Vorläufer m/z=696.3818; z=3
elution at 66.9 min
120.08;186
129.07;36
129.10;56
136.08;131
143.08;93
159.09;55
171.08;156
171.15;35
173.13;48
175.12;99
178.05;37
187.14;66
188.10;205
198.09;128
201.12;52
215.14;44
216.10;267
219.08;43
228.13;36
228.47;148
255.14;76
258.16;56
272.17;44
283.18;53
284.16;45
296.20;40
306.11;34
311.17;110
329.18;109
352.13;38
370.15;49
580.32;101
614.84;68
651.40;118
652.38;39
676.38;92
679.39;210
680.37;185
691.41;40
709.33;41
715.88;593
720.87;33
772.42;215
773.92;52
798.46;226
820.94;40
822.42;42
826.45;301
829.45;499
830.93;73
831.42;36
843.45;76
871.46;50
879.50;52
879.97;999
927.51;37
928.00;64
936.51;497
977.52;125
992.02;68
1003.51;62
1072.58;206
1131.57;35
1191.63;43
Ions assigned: 173.13 a2, 175.12 y1, 201.12 b2, 296.20 b3-H2O, 691.41 y6, 773.92 y14 2+, 822.42 y15-NH3 2+, 830.93 y15 2+, 879.50 b9-NH3, 1191.63 y10
Putative peptide: LSLLNGGLQEEELSTSLKR
Confidence in the match: 90%
Formula: C89H155N25O32; Monoisotopic mass: 2086.1270 Da; Matched intensity: 7%; Bonds covered: 6 of 18; From protein: Kinesin-like protein KIF20A (KIF20A, O95235); Position in protein: 225-243; Organism: Homo sapiens; Stretches of unproven order: L1-S2, G6-Q9, E10-L13, S14-K18

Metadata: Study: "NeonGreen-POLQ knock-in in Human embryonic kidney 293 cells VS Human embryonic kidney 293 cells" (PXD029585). Sample species: Homo sapiens. Conditions of this sample: strain: HEK-293T; material: nuclear extract; extract: mNeonGreen-Trap immunoprecipitation. Digestion enzyme: trypsin. The spectra come from Orbitrap Exploris 480, and fragmentation was by HCD.